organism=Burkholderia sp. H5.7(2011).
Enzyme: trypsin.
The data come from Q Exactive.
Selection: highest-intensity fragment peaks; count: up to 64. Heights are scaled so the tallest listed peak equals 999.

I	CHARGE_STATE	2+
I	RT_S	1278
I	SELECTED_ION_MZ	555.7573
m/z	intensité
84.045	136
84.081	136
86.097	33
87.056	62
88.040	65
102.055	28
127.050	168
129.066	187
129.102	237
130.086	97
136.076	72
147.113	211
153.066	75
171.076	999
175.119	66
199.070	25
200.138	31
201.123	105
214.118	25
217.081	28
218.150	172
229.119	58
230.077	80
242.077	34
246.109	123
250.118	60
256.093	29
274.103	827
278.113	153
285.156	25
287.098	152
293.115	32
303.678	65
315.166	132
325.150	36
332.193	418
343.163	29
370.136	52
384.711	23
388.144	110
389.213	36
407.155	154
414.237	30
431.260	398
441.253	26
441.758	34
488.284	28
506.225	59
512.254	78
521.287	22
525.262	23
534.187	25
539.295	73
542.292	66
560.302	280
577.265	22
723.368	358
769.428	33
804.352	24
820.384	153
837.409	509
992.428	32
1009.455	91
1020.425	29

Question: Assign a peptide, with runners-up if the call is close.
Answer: TD[+57.0215]NYEVNAK
Confidence in the match: strong, 90%
Not ruled out: none in contention

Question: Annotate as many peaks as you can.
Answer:
- 274.103: b2+
- 837.409: y7+
- 332.193: y3+
- 431.260: y4+
- 723.368: y6+
- 560.302: y5+
- 129.102: y1-H2O+
- 147.113: y1+
- 218.150: y2+
- 407.155: internal-NYE
- 278.113: internal-NY
- 820.384: y7-NH3+
- 287.098: internal-D[+57.0215]N
- 84.081: immonium K-NH3
- 84.045: immonium E-H2O
- 315.166: y3-NH3+
- 246.109: a2+
- 388.144: b3+
- 201.123: y2-NH3+
- 130.086: y1-NH3+
- 1009.455: y8+
- 136.076: immonium Y
- 542.292: y5-H2O+
- 87.056: immonium N
- 250.118: internal-NY-CO
- 506.225: internal-NYEV
- 229.119: internal-EV
- 370.136: b3-H2O+
- 325.150: internal-EVN-H2O
- 293.115: internal-YE
- 992.428: y8-NH3+
- 200.138: y2-H2O+
- 414.237: y4-NH3+
- 343.163: internal-EVN
- 256.093: b2-H2O+
- 102.055: immonium E
- 285.156: internal-VNA
- 214.118: internal-VN
- 534.187: b4-NH3+

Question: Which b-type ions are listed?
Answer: b2 and b3.

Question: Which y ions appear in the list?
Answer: y1, y2, y3, y4, y5, y6, y7 and y8.

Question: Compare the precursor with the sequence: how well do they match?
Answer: Computed m/z 555.7567, giving +1.0 ppm error.

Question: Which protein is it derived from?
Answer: Porin (WS90_08765, A0A118KKP3, Burkholderia cepacia), residues 281 to 289; the same sequence is also encoded elsewhere (other genes: 6).